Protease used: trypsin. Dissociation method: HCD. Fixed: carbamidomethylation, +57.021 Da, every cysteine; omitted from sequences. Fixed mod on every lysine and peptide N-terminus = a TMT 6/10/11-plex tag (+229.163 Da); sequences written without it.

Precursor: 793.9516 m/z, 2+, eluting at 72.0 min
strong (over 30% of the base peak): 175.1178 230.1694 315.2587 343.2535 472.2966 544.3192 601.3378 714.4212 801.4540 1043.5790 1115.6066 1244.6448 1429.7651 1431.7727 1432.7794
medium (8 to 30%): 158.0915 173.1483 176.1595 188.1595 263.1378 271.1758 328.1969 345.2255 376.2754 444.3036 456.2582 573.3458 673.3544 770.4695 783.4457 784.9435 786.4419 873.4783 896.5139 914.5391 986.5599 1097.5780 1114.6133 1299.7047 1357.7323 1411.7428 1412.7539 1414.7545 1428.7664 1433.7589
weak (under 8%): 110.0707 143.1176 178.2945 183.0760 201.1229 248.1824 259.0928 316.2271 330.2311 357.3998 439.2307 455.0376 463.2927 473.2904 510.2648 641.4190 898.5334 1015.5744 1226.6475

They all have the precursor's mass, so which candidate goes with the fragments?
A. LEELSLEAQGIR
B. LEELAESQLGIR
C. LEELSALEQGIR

Selected: A, LEELSLEAQGIR. Counting the matched b and y ions gives 18 for A, 11 for B and 15 for C.

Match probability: 0.99
Assigned peaks:
| m/z | ion |
|---|---|
| 175.1178 | y1 |
| 345.2255 | y3 |
| 544.3192 | y5 |
| 673.3544 | y6 |
| 786.4419 | y7 |
| 873.4783 | y8 |
| 986.5599 | y9 |
| 1115.6066 | y10 |
| 1244.6448 | y11 |
| 343.2535 | b1 |
| 472.2966 | b2 |
| 601.3378 | b3 |
| 714.4212 | b4 |
| 801.4540 | b5 |
| 914.5391 | b6 |
| 1043.5790 | b7 |
| 1114.6133 | b8 |
| 1299.7047 | b10 |
| 158.0915 | y1-NH3 |
| 271.1758 | y2-NH3 |
| 328.1969 | y3-NH3 |
| 456.2582 | y4-NH3 |
| 1226.6475 | y11-H2O |
| 783.4457 | b5-H2O |
| 315.2587 | a1 |
| 444.3036 | a2 |
| 573.3458 | a3 |
| 784.9435 | precursor-H2O 2+ |
| 201.1229 | internal-LS |
| 259.0928 | internal-EE |
| 230.1694 | cleaved tag |